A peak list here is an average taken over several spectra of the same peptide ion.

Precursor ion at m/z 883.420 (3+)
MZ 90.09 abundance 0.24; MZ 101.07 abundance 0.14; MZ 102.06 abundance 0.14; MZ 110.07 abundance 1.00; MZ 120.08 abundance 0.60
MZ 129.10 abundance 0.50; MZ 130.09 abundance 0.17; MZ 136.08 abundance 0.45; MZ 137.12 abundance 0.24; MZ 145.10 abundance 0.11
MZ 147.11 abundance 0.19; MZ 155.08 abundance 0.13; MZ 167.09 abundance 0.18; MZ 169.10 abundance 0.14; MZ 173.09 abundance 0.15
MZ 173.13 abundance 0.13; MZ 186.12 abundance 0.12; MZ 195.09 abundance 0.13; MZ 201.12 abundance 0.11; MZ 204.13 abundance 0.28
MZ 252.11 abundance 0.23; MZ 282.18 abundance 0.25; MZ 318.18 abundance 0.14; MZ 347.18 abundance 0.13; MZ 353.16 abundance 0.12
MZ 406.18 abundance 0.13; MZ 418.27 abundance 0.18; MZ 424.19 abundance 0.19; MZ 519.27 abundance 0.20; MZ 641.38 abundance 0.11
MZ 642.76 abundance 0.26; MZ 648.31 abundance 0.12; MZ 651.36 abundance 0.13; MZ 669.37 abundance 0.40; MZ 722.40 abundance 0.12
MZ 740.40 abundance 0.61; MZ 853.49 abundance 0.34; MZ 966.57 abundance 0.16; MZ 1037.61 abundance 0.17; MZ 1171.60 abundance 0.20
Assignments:
- y1, 147.11
- y2, 204.13
- y4, 418.27
- y7, 669.37
- y8, 740.40
- y9, 853.49
- y10, 966.57
- y11, 1037.61
- b2, 173.09
- y1-H2O, 129.10
- y1-NH3, 130.09
- y2-H2O, 186.12
- y4-NH3(2+), 201.12
- y7-H2O, 651.36
- y8-H2O, 722.40
- b2-H2O, 155.08
- a2, 145.10
- internal GH-CO, 167.09
- internal GH, 195.09
- internal GGH, 252.11
- internal GGHT, 353.16
- immonium E, 102.06
- immonium H, 110.07
- immonium F, 120.08
Matches: {"ATFGNMGMNDEET[GG]VALIAGGHTLGK": "strong, 90%"}
Protein match: Catalase-peroxidase (katG, P13029) | Stretches of unproven order: A1-T2, F3-V14, G19-H21, T22-L23

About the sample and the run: This sample is of Escherichia coli origin. Fragmentation mode: HCD.